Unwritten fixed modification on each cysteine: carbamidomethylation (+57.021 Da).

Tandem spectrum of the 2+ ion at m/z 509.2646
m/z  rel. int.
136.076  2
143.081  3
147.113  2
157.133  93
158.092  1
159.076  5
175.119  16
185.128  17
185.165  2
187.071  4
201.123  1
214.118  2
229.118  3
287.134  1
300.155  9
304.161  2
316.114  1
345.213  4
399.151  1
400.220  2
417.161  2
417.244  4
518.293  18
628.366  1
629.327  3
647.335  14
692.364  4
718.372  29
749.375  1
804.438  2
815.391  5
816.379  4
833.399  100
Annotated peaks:
175.119  y1
304.161  y2
417.244  y3
518.293  y4
647.335  y5
718.372  y6
833.399  y7
185.128  b2
300.155  b3
158.092  y1-NH3
287.134  y2-NH3
400.220  y3-NH3
629.327  y5-H2O
815.391  y7-H2O
816.379  y7-NH3
157.133  a2
159.076  int. DA-CO
187.071  int. DA
201.123  int. ID-CO
229.118  int. ID
316.114  int. DAE
417.161  int. DAET
Candidate sequences:
1. AIDAETLER (0.99)
Molecular formula: C42H72N12O17
Theoretical neutral mass: 1016.5138 Da
Matched intensity: 93%
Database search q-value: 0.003
Precursor neutral mass: 1016.515 Da

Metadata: Proteolytic enzyme: trypsin. Spectra were acquired on Q Exactive.